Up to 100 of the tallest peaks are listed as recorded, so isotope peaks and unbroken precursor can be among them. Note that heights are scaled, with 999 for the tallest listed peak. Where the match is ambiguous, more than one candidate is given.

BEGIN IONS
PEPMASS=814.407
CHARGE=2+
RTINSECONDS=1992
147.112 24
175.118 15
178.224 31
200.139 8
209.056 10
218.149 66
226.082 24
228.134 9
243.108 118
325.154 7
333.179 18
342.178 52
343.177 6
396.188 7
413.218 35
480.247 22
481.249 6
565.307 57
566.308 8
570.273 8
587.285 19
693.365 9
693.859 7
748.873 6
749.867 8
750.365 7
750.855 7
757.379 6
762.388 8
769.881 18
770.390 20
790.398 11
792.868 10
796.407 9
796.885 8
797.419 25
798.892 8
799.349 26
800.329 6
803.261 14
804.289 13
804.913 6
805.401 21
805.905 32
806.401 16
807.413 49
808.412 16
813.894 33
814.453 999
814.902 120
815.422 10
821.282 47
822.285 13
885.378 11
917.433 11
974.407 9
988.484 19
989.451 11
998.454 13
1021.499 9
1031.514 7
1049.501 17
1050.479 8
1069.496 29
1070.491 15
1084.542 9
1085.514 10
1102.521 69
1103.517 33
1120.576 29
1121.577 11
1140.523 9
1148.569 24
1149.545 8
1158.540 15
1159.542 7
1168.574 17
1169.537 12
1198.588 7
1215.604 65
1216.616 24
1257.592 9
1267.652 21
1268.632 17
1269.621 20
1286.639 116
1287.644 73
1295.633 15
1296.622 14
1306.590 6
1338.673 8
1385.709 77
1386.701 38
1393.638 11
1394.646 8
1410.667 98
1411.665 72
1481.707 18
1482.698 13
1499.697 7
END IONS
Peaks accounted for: nothing assigned
Plausible peptides: unassigned
Precursor neutral mass: 1626.799 Da

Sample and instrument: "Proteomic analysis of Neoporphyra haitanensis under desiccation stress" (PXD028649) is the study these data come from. Biological source: Pyropia haitanensis. Conditions of this sample: material: thalli; treatment: desiccation to 5% relative water content. Digestion enzyme: trypsin. Instrument: Orbitrap Fusion Lumos, HCD.